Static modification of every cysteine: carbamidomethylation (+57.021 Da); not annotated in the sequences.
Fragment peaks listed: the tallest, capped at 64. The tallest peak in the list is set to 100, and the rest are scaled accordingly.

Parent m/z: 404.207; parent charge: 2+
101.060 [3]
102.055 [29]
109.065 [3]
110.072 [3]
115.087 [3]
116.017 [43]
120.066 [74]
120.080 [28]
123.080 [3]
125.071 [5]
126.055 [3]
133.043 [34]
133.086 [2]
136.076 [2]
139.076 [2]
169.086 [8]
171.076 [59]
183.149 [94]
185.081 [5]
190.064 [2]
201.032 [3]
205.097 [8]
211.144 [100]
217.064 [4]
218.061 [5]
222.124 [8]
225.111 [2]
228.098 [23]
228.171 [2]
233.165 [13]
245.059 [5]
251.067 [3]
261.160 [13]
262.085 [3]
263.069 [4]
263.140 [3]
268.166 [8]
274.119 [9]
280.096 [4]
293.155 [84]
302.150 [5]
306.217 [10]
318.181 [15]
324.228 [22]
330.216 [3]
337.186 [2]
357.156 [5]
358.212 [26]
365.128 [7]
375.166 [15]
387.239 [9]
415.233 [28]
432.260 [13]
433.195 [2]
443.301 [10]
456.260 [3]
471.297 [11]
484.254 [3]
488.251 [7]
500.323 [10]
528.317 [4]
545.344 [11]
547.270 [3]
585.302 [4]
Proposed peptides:
- LPLFGCT	95%
Formula: C37H58N8O10S | Monoisotopic mass: 806.3997 Da | Matched intensity: 59% | Observed mass: 806.399 Da | Order not fixed by the main ion series: L1-P2
Marked peaks: 120.066 y1, 280.096 y2, 211.144 b2, 324.228 b3, 471.297 b4, 528.317 b5, 102.055 y1-H2O, 262.085 y2-H2O, 306.217 b3-H2O, 183.149 a2, 443.301 a4, 500.323 a5, 190.064 GC-CO internal, 205.097 FG internal, 218.061 GC internal, 233.165 LF-CO internal, 261.160 LF internal, 318.181 LFG internal, 358.212 PLF internal, 365.128 FGC internal, 415.233 PLFG internal, 120.080 F immonium, 133.043 C(cam) immonium

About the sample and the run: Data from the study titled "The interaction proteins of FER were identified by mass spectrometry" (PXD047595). This one is from Arabidopsis thaliana. Proteins were proteolysed with trypsin. How were the spectra acquired? On Q Exactive Plus, using HCD.